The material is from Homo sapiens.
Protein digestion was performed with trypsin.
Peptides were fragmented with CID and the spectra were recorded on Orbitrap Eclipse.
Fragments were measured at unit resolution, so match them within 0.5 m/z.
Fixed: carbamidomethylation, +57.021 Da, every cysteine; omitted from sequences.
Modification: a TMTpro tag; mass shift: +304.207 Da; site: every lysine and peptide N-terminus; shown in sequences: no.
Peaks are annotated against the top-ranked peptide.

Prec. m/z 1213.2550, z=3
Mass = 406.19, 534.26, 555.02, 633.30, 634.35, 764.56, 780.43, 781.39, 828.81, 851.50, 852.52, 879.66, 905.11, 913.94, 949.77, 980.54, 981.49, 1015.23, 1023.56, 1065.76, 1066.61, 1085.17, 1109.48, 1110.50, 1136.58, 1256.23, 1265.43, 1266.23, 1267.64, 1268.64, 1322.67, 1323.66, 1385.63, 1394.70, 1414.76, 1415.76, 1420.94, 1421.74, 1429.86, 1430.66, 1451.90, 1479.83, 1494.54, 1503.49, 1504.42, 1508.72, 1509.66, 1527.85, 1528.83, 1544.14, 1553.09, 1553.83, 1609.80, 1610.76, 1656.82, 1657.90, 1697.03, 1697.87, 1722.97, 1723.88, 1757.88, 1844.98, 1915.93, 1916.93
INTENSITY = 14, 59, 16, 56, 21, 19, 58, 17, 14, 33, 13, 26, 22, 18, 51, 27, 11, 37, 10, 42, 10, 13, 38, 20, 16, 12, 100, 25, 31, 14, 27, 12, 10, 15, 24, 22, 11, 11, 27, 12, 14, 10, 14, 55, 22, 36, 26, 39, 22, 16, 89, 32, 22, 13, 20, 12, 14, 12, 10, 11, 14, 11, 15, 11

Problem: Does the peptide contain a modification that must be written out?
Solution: Nope.

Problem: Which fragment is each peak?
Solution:
406.19  y3 +CAR
534.26  y4 +Q
633.30  y5 +V
851.50  y7 +AF
980.54  y8 +E
1109.48  y9 +E
1322.67  y11 +NV
1508.72  y13 +GE
1609.80  y14 +T
1722.97  y15 +L
1023.56  b6
1136.58  b7 +L
1267.64  b8 +M
1414.76  b9 +F
1527.85  b10 +L
764.56  b10^2
1656.82  b11 +E
1757.88  b12 +T
879.66  b12^2
1844.98  b13 +S
1915.93  b14 +A
1015.23  b15^2 +L
1065.76  b16^2 +T
1265.43  b20^2
1503.49  b24^2
1553.09  b25^2 +V
1697.03  b27^2 +QC
949.77  b14-H2O^2
1085.17  b17-H2O^2
1256.23  b20-H2O^2
780.43  y6 or b4
1420.94  b23-H2O^2 or y25-H2O^2
1429.86  y25^2 or b23^2
1494.54  y26^2 or b24-H2O^2
852.52  y7 M+1
981.49  y8 M+1
1110.50  y9 M+1
1268.64  b8 M+1
1323.66  y11 M+1
1415.76  b9 M+1
1509.66  y13 M+1
1528.83  b10 M+1
1610.76  y14 M+1
1657.90  b11 M+1
1723.88  y15 M+1
1916.93  b14 M+1

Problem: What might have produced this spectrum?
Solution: FAQENELMFLETSALTGENVEEAFVQCAR
How sure: confident, 99%
Close rivals: -

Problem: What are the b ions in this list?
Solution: b6, b7, b8, b9, b10, b11, b12, b13, b14, b15, b16, b20, b24, b25 and b27.

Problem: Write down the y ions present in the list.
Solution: y3, y4, y5, y7, y8, y9, y11, y13, y14 and y15.

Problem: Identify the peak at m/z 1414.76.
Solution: Peak at m/z 1414.76, assigned b9: the first 9 residues (FAQENELMF), charge 1+.